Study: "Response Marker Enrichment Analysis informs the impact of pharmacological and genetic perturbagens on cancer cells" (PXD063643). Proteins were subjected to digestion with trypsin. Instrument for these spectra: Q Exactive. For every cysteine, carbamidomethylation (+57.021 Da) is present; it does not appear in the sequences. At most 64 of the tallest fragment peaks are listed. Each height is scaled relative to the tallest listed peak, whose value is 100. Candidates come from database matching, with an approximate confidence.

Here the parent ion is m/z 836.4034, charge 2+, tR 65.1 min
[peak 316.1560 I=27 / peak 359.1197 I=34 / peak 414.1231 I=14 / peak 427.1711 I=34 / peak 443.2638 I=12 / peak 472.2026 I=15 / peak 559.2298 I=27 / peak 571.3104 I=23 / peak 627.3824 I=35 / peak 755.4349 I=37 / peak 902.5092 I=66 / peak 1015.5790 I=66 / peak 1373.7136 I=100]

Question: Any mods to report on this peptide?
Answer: Yes, it carries phosphorylation on S14.

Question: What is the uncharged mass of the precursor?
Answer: 1670.792 Da, from (m/z − 1.00728) × 2.

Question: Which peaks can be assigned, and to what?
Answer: y3-H3PO4 (316.1560), internal NED (359.1197), y3 (414.1231), b4 (443.2638), internal LNED (472.2026), y5-H3PO4 (559.2298), b6 (627.3824), b7 (755.4349), b8 (902.5092), b9 (1015.5790), b12 (1373.7136)

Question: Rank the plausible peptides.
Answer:
1. SKLNLAQFLNEDLS(ph) | high, 99%